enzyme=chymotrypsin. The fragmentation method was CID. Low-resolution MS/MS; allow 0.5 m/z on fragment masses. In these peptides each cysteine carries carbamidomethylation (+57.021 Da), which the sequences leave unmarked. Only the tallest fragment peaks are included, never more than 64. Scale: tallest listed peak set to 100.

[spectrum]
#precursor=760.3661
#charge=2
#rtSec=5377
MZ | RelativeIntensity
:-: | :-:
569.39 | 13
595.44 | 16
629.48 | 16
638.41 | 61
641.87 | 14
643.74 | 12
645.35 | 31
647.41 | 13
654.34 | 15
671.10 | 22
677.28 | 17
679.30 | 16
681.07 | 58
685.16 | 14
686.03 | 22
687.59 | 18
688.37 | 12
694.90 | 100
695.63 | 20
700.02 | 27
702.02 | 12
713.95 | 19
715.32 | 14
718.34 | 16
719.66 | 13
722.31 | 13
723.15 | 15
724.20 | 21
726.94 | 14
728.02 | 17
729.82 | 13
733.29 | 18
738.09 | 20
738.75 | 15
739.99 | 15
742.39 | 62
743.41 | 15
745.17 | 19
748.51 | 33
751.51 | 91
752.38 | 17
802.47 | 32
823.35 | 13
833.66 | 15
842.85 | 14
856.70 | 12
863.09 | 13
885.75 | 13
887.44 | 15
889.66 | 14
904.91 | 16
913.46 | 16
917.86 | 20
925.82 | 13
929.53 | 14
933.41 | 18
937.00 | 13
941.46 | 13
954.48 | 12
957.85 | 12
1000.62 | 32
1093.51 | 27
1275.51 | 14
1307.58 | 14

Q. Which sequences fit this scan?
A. VLDVCMGGGDRDIL
Probability: 99%
Lower-ranked matches: -

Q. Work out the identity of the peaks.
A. 569.39 is b5-H2O | 638.41 is b12++ | 654.34 is y12++ | 694.90 is b13++ | 718.34 is b6 | 751.51 is precursor-H2O++ | 802.47 is y8 | 933.41 is y9 | 1093.51 is y10 | 1275.51 is b12 | 1307.58 is y12

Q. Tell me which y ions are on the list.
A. y8, y9, y10 and y12.

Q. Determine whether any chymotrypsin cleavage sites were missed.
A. 1, located after L2.

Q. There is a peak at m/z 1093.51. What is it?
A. Peak at m/z 1093.51, assigned y10: the last 10 residues (CMGGGDRDIL), charge 1+.

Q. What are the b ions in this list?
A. b6, b12 and b13.